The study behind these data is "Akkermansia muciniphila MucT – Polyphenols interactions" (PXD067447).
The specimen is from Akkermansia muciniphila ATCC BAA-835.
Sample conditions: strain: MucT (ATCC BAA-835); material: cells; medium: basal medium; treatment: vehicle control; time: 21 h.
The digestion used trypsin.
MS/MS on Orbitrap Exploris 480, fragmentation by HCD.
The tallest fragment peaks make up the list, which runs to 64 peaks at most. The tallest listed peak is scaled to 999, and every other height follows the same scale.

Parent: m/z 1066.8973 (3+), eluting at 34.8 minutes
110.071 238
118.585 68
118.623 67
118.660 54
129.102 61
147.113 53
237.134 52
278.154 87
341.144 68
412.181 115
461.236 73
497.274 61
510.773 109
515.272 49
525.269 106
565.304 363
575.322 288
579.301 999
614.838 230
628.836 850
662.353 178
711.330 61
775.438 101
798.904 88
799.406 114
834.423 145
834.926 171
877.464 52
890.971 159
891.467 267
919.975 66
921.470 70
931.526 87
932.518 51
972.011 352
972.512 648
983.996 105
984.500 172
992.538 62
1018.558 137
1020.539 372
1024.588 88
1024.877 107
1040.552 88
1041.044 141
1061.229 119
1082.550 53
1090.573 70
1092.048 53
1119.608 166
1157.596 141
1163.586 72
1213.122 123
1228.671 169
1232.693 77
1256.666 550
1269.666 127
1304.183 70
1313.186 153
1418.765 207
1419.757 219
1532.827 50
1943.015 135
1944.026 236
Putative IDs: {"GAPPRAHYAVHVPGGEAIGELTSGVLSPSLMK": 0.99}
PTMs: none | Formula: C142H228N40O42S | Calculated monoisotopic mass: 3197.6656 Da | Precursor mass error: +1.4 ppm | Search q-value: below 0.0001 | Protein's organism: Akkermansia muciniphila | Observed mass: 3197.670 Da
What each peak is:
  110.071 immonium H
  129.102 y1-H2O
  147.113 y1
  237.134 int(VH)
  278.154 y2
  341.144 int(PGGE)
  412.181 int(PGGEA)
  461.236 b9++
  510.773 b10++
  525.269 int(PGGEAI)
  575.322 y5
  579.301 b11++
  628.836 b12++
  662.353 y6
  775.438 y7
  798.904 b16++
  799.406 b16++ iso1
  834.423 b17++
  834.926 b17++ iso1
  890.971 b18++
  891.467 b18++ iso1
  921.470 b9
  931.526 y9
  972.011 y20++
  972.512 y20++ iso1
  983.996 b20++
  984.500 b20++ iso1
  992.538 a10
  1018.558 y10
  1020.539 b10
  1061.229 parent-NH3+++
  1082.550 b22-NH3++
  1119.608 y11
  1157.596 b11
  1228.671 a12
  1232.693 y12
  1256.666 b12
  1418.765 y14
  1419.757 y14 iso1
  1943.015 y20
  1944.026 y20 iso1